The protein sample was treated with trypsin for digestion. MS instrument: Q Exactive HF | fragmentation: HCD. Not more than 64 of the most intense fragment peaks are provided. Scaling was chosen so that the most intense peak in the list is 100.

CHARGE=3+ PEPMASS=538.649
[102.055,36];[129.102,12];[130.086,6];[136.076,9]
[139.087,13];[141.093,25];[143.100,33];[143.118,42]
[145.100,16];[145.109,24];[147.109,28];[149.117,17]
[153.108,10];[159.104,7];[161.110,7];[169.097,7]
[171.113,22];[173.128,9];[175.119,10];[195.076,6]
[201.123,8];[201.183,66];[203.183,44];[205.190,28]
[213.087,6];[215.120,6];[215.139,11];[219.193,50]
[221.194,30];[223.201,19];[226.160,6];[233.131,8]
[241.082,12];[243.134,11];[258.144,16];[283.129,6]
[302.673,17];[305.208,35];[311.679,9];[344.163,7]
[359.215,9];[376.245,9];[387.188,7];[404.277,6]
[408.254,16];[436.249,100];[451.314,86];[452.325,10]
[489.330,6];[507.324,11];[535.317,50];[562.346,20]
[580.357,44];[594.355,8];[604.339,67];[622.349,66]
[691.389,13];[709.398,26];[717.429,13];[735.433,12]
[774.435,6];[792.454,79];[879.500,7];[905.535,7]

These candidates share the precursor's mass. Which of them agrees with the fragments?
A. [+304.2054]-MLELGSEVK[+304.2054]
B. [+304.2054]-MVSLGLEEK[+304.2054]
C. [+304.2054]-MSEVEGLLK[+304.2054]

Option B. Per candidate, the matched b and y ions number 3 for A, 11 for B and 3 for C.

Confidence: 99%
Labelled peaks: 451.31 [y1], 226.16 [y1(2+)], 580.36 [y2], 709.40 [y3], 879.50 [y5], 436.25 [b1], 535.32 [b2], 622.35 [b3], 735.43 [b4], 792.45 [b5], 905.54 [b6], 562.35 [y2-18], 691.39 [y3-18], 604.34 [b3-18], 774.44 [b5-18], 408.25 [a1], 507.32 [a2], 594.36 [a3], 143.12 [internal LG-28], 171.11 [internal LG], 173.13 [internal SL-28], 201.12 [internal SL], 215.14 [internal LE-28], 243.13 [internal LE], 258.14 [internal SLG], 102.06 [imm(E)], 305.21 [whole tag]